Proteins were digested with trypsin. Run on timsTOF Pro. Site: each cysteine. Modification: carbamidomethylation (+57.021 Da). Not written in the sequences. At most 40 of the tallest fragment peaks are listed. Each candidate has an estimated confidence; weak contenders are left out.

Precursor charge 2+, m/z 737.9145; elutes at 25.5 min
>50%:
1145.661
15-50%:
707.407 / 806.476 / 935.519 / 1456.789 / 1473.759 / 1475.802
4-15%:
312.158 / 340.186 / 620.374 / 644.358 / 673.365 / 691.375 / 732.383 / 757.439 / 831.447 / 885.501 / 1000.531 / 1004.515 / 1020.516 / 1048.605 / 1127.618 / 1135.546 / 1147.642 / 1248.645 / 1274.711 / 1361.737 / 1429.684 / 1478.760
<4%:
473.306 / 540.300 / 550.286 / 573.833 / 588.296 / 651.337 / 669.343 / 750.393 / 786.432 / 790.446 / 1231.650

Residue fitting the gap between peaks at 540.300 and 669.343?
With a residue mass of 129.043, glutamate (E) matches the gap of 129.043.

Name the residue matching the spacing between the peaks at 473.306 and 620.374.
Difference 147.068, in line with phenylalanine (F) (residue mass 147.068).

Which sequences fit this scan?
LSEPLEVSFINVK
Estimated probability: 0.99

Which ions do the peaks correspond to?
[(312.158, "b3-H2O+"), (340.186, "EPL internal"), (473.306, "y4+"), (540.300, "b5+"), (620.374, "y5+"), (651.337, "b6-H2O+"), (669.343, "b6+"), (707.407, "y6+"), (750.393, "b7-H2O+"), (806.476, "y7+"), (935.519, "y8+"), (1048.605, "y9+"), (1145.661, "y10+"), (1274.711, "y11+"), (1361.737, "y12+")]
Likely interfering peptide: ILTFDQLALESPK (2+), giving y6+ 644.358, y7+ 757.439, y8+ 885.501, y9+ 1000.531, b11+ 1231.650, y11+ 1248.645